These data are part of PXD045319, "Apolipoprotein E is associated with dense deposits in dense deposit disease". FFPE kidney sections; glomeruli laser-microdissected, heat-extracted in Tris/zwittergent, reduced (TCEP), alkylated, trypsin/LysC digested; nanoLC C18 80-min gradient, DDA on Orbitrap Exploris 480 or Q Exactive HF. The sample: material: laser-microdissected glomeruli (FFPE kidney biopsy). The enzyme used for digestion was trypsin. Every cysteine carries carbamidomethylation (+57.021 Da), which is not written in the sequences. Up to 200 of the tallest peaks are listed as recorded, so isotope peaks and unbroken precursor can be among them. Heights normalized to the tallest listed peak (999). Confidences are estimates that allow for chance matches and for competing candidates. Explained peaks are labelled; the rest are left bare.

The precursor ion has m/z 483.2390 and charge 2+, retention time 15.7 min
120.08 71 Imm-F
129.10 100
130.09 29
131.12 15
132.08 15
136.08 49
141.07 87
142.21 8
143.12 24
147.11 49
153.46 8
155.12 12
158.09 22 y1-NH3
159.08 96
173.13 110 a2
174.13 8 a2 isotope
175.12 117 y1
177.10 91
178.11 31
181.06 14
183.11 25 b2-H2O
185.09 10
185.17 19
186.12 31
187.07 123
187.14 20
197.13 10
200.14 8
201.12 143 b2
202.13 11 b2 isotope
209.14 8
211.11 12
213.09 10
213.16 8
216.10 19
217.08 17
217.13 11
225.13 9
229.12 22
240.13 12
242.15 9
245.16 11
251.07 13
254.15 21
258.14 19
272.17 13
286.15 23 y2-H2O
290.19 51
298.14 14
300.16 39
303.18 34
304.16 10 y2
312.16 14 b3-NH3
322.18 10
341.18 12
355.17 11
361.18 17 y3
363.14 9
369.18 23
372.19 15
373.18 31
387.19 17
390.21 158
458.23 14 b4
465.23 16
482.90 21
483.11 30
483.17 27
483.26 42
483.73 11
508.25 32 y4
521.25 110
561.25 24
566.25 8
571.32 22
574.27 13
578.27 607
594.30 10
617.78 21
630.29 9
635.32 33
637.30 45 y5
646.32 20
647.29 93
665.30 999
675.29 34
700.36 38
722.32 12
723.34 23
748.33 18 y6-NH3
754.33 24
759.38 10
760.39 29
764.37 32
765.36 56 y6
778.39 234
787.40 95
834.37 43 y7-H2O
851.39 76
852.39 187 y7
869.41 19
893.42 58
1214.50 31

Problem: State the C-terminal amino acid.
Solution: R, that is, arginine.

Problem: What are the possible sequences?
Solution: ISQEFGER (prob. 0.99)
Probably co-isolated: ADLSGMSGAR, charge 2, m/z 482.73; its peaks: b2 187.07, b3 300.16, y3 303.18, b4 387.19, y4 390.21, y5 521.25, y6 578.27, y7 665.30, y8 778.39, y9 893.42